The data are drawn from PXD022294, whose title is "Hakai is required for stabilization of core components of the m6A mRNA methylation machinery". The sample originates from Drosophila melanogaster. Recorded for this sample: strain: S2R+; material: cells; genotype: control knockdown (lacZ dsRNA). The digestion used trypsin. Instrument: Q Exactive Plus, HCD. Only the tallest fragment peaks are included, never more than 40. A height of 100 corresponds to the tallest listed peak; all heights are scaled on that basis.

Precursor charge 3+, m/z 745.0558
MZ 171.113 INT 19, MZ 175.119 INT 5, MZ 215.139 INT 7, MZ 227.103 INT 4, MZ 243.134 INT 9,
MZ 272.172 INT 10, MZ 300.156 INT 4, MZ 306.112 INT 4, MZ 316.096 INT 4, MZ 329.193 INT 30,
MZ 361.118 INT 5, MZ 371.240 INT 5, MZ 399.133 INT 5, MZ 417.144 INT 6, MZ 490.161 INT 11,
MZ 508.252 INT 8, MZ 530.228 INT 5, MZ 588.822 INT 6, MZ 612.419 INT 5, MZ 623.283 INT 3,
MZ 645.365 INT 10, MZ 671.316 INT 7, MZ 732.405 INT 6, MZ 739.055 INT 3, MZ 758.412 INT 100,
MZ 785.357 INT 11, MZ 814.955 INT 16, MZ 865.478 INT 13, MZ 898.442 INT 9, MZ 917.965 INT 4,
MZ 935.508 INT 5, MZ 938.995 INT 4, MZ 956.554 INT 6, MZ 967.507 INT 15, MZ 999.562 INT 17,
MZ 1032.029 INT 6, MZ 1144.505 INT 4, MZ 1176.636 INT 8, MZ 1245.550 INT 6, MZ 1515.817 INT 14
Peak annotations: 175.119 -> y1 | 272.172 -> y2 | 371.240 -> y3 | 612.419 -> y5 | 956.554 -> y8 | 1176.636 -> y10 | 588.822 -> y10^2 | 645.365 -> y11^2 | 1515.817 -> y13 | 758.412 -> y13^2 | 814.955 -> y14^2 | 865.478 -> y15^2 | 938.995 -> y16^2 | 967.507 -> y17^2 | 1032.029 -> y18^2 | 171.113 -> b2 | 300.156 -> b3 | 935.508 -> y17-CH4SO^2 | 739.055 -> precursor-H2O^3 | 215.139 -> internal-TL | 227.103 -> internal-PE | 243.134 -> internal-EL | 306.112 -> internal-GM[Oxidation]T
Ranked matches:
1) VAEGM[Oxidation]TLPELGYTQDKIVPR	99%
Modified residues: oxidation on M5; Elemental formula: C98H161N25O32S; Theoretical neutral mass: 2232.1460 Da; Precursor error: -0.2 ppm; Explained intensity: 67%; Backbone bonds with an ion: 13 of 19; Precursor neutral mass: 2232.146 Da; Residues the ladder does not order: V1-A2, P8-E9, G11-Y12, T13-D15, K16-I17